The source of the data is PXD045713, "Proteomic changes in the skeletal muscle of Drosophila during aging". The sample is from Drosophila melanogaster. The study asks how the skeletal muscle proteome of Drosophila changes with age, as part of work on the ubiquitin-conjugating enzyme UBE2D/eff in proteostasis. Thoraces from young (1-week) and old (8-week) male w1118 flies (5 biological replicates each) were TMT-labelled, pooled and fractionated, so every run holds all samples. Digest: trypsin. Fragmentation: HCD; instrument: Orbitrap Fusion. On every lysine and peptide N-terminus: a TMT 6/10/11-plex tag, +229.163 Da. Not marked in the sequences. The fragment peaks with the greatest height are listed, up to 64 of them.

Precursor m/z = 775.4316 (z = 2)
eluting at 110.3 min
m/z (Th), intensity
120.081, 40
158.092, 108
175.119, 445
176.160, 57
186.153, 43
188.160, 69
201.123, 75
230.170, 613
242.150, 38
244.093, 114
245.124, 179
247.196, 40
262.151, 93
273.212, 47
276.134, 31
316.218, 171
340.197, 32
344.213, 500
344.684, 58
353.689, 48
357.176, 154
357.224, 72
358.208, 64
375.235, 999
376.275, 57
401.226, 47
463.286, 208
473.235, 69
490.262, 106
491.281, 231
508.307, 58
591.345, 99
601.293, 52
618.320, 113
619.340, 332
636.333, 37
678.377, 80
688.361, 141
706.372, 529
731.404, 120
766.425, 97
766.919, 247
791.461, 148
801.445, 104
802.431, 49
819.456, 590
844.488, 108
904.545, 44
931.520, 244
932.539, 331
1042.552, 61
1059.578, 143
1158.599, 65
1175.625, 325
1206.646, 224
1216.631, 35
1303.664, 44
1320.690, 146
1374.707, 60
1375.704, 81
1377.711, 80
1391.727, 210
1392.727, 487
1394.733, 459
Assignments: 120.08: imm. F, 158.09: y1-NH3, 175.12: y1, 201.12: int(SL), 230.17: cleaved tag, 242.15: int(IQ), 244.09: int(QD), 245.12: y2-NH3, 262.15: y2, 276.13: int(FQ), 316.22: a1, 344.21: b1, 357.18: int(IQD), 357.22: y3-H2O, 358.21: y3-NH3, 375.24: y3, 463.29: a2, 473.24: y4-NH3, 490.26: y4, 491.28: b2, 591.35: a3, 601.29: y5-NH3, 618.32: y5, 619.34: b3, 678.38: a4, 688.36: b4-H2O, 706.37: b4, 731.40: y6, 766.43: precursor-H2O²⁺, 766.92: precursor-NH3²⁺, 791.46: a5, 801.45: b5-H2O, 802.43: b5-NH3, 819.46: b5, 844.49: y7, 904.55: a6, 931.52: y8, 932.54: b6, 1042.55: y9-NH3, 1059.58: y9, 1158.60: b8-NH3, 1175.63: b8, 1206.65: y10
First choice: NFQSLIQDLSR (very strong)
Formula: C65[13C]4H113N18[15N]O21; Monoisotopic mass: 1548.8463 Da; Matched intensity: 80%; Cleavages seen: 10 of 10; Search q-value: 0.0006; Protein match: Muscle-specific protein 300 kDa (Msp300, M9MRD1); Residues: 1350-1360; Protein's organism: Drosophila melanogaster